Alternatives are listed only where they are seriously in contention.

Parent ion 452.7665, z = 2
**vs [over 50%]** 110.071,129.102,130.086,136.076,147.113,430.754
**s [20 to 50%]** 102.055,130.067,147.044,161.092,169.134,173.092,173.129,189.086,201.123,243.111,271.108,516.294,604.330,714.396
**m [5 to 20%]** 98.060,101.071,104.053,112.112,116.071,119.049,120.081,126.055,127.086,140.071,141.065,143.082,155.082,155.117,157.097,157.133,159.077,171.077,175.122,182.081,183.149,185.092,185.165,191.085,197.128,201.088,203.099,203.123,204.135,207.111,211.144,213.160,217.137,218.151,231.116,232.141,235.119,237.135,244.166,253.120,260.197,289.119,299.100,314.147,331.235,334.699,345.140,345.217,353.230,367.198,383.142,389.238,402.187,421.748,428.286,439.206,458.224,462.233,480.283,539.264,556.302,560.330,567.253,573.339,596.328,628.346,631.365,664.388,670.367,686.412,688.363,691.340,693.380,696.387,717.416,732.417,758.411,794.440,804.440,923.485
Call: [Delta:H(2)C(2)]-TLRYPTK - high, 85%
Modified residues: an acetaldehyde adduct on the N-terminus
Theoretical neutral mass: 903.5178 Da
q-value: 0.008
Neutral mass: 903.518 Da
Residues whose order the peaks leave open: R3-Y4, P5-T6
Annotated peaks: y1-NH3+ 130.086 | y1-H2O+ 129.102 | y1+ 147.113 | imm. Y 136.076 | a2+ 213.160 | y5+ 664.388 | b4+ 560.330 | y3+ 345.217 | y6++ 389.238 | b6+ 758.411

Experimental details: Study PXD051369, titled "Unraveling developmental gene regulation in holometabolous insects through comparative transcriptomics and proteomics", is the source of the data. Source species: Bombyx mori. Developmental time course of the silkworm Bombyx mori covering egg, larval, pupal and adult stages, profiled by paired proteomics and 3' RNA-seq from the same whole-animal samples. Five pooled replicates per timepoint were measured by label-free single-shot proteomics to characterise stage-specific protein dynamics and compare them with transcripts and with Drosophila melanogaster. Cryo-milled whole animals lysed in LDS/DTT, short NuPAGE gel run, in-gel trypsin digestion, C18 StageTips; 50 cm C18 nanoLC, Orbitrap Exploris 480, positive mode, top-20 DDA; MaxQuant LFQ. Conditions of this sample: material: whole animal; time: egg, freshly laid (white); stage: egg. Proteins were cut into peptides with trypsin. Instrument = Orbitrap Exploris 480; fragmentation = HCD.